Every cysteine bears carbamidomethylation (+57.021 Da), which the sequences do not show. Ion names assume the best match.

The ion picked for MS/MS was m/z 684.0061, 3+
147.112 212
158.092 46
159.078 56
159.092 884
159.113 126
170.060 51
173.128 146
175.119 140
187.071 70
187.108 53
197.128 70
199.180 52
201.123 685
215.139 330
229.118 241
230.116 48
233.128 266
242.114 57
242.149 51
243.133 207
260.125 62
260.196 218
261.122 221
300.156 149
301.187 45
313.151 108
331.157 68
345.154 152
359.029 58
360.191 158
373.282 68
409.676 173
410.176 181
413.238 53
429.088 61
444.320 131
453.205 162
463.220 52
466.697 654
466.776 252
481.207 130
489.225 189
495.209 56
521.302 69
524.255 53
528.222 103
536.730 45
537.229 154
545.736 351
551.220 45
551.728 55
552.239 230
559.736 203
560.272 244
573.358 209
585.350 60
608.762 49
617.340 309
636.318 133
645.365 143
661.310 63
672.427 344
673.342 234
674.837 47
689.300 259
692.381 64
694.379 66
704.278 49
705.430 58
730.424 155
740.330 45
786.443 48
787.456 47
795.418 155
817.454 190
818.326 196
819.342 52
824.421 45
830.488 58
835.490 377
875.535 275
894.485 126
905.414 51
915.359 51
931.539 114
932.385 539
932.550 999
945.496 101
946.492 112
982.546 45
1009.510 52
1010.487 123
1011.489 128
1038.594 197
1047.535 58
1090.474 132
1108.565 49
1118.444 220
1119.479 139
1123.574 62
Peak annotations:
y1: 147.112
y2: 260.196
y3: 373.282
y4: 444.320
y5: 573.358
y6: 672.427
y7: 835.490
y8: 932.550
y8^2: 466.776
b2: 229.118
b4: 481.207
b5: 552.239
b6: 689.300
b6^2: 345.154
b7^2: 409.676
b8: 932.385
b8^2: 466.697
b9^2: 559.736
b8-17: 915.359
b9-17^2: 551.220
a2: 201.123
int. PY-28: 233.128
int. PY: 261.122
int. VEA: 300.156
int. PYV: 360.191
int. VEAL: 413.238
int. YVEA: 463.220
int. PYVEA: 560.272
imm W: 159.092
b7^2 iso1: 410.176
Top candidate: DLDHAHENWPYVEALLK, almost certain, 99%
Modified residues: none
Elemental formula: C94H136N24O28
Theoretical neutral mass: 2048.9956 Da
Share of listed intensity explained: 53%
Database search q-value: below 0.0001
Neutral mass: 2048.996 Da
Residues whose order the peaks leave open: D1-L2, D3-H4

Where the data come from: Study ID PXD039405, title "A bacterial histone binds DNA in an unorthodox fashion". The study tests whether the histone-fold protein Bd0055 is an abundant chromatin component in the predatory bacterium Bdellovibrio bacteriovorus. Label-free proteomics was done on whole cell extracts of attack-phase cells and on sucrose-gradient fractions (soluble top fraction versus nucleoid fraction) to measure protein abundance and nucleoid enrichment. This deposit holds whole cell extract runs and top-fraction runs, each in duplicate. Recorded for this sample: organism: Bdellovibrio bacteriovorus; material: cells; extract: whole cell extract; method: Q Exactive, HCD, 120 min gradient. Proteins were cut into peptides with trypsin. Peptide fragmentation: HCD.